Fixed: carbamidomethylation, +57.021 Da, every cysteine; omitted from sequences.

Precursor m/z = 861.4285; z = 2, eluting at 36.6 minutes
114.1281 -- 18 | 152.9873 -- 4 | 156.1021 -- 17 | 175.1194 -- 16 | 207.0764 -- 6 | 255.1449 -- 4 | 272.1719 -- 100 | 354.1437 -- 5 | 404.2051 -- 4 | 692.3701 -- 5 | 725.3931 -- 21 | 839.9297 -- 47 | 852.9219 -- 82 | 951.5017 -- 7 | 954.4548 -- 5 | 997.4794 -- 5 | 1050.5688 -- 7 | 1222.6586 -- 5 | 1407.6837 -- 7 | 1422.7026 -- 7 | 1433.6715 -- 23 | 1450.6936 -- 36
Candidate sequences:
  [+43.0058]-YFETAVSRPGLGEPR (40%)
  other (60%)
Neutral mass: 1720.842 Da
Fragment annotation: 175.1194 = y1, 272.1719 = y2, 725.3931 = y7, 207.0764 = b1, 354.1437 = b2, 997.4794 = b8, 1450.6936 = b13, 255.1449 = y2-NH3, 951.5017 = y9-NH3, 1050.5688 = y10-NH3, 1222.6586 = y12-NH3, 1433.6715 = b13-NH3, 1422.7026 = a13, 852.9219 = parent-NH3 2+

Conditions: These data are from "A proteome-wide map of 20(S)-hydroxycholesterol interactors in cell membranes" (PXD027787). Sample origin: Mus musculus. Experimental condition: strain: NIH3T3; material: cell lysate; extract: biotinylated 20(S)-hydroxycholesterol probe pulldown. Cleavage enzyme: trypsin. The technique used to fragment the peptides was HCD.